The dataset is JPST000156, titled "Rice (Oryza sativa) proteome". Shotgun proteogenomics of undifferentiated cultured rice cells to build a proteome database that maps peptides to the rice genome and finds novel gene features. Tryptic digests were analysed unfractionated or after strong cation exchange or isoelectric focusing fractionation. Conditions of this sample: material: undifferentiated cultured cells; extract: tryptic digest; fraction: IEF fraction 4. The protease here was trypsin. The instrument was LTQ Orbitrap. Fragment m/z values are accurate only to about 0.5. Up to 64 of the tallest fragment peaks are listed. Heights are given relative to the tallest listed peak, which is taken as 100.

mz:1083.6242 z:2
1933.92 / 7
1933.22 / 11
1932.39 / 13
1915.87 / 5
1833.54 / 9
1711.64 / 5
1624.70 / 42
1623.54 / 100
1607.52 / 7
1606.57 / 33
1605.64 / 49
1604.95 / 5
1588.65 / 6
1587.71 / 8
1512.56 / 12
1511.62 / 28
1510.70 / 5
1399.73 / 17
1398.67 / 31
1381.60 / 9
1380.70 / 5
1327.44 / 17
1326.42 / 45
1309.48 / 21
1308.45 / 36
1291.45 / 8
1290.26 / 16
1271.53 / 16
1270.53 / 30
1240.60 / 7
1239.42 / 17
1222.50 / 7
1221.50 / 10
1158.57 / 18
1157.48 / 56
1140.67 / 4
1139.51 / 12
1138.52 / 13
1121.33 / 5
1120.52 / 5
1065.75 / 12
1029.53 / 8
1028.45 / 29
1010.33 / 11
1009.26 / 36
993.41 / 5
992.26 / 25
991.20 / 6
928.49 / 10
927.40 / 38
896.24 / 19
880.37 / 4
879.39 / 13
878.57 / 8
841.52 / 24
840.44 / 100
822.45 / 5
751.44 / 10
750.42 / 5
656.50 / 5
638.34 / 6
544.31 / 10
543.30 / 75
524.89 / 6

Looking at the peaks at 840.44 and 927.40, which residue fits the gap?
Taking the difference yields 86.96, in agreement with serine (S), residue mass 87.03.

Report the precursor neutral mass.
Evaluating 2 × (m/z − 1.00728) gives 2165.234 Da.

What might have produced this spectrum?
LGGLNSLLQIETSPSIPLVSK
Chance of being right: 0.99
Other candidates: none in contention

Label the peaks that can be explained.
543.30 y5 | 840.44 y8 | 927.40 y9 | 1028.45 y10 | 1157.48 y11 | 1270.53 y12 | 1398.67 y13 | 1511.62 y14 | 1624.70 y15 | 1711.64 y16 | 896.24 b9 | 1009.26 b10 | 1138.52 b11 | 1239.42 b12 | 1326.42 b13 | 1510.70 b15 | 1623.54 b16 | 822.45 y8-H2O | 1380.70 y13-H2O | 1381.60 y13-NH3 | 750.42 b8-H2O | 751.44 b8-NH3 | 879.39 b9-NH3 | 991.20 b10-H2O | 992.26 b10-NH3 | 1120.52 b11-H2O | 1121.33 b11-NH3 | 1221.50 b12-H2O | 1308.45 b13-H2O | 1605.64 b16-H2O | 1915.87 b19-NH3 | 544.31 y5 M+1 | 841.52 y8 M+1 | 880.37 b9-NH3 M+1 | 928.49 y9 M+1 | 993.41 b10-NH3 M+1 | 1010.33 b10 M+1 | 1029.53 y10 M+1 | 1139.51 b11 M+1 | 1158.57 y11 M+1 | 1240.60 b12 M+1 | 1271.53 y12 M+1 | 1327.44 b13 M+1 | 1399.73 y13 M+1 | 1512.56 y14 M+1 | 1606.57 b16-H2O M+1